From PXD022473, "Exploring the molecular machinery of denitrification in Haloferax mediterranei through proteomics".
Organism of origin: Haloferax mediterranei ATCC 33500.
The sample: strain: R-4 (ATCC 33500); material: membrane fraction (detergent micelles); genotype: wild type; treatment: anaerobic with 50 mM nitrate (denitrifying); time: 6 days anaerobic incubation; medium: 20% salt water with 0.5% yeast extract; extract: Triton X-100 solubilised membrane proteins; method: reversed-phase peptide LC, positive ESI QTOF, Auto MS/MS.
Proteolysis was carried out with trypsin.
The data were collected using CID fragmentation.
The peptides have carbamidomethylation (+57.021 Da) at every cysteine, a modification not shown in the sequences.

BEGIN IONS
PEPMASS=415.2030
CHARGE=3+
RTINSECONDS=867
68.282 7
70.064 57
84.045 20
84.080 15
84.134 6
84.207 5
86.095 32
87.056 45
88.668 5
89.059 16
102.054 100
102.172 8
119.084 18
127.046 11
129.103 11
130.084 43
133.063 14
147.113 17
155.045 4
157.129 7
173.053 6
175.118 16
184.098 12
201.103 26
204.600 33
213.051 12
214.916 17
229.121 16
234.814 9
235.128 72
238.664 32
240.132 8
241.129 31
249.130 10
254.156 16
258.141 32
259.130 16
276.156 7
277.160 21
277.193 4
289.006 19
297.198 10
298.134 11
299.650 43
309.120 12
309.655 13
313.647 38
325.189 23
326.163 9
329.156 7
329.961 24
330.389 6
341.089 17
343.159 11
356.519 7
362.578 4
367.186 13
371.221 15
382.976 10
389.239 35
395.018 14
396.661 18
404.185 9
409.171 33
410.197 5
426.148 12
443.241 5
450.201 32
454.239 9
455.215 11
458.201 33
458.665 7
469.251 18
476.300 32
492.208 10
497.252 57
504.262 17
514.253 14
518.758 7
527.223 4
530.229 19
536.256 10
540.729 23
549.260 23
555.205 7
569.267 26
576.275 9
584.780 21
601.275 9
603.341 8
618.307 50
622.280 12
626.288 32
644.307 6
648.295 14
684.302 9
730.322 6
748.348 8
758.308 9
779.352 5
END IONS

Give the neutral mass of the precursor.
Applying (m/z − 1.00728) × 3 yields 1242.587 Da.

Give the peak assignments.
  147.113 y1 +K
  276.156 y2 +E
  389.239 y3 +L
  504.262 y4 +D
  618.307 y5 +N
  309.655 y5²⁺
  173.053 b2 +GD
  329.156 b3 +R
  497.252 b5 +PA
  249.130 b5²⁺
  626.288 b6 +E
  313.647 b6²⁺
  129.103 y1-H2O
  130.084 y1-NH3
  258.141 y2-H2O
  259.130 y2-NH3
  601.275 y5-NH3
  730.322 y6-NH3
  584.780 y10-H2O²⁺
  155.045 b2-H2O
  204.600 b4-H2O²⁺
  540.729 b10-NH3²⁺
  469.251 a5
  343.159 internal NDL
  454.239 internal RPAE
  70.064 imm P
  84.045 imm E-H2O
  84.080 imm K-NH3
  86.095 imm L/I
  87.056 imm N
  102.054 imm E

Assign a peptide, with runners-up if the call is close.
GDRPAENDLEK
Confidence: 0.99

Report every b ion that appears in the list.
b2, b3, b5 and b6.

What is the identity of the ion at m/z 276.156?
The peak at m/z 276.156 is the ion y2, which here means the last 2 residues (EK), charge 1+.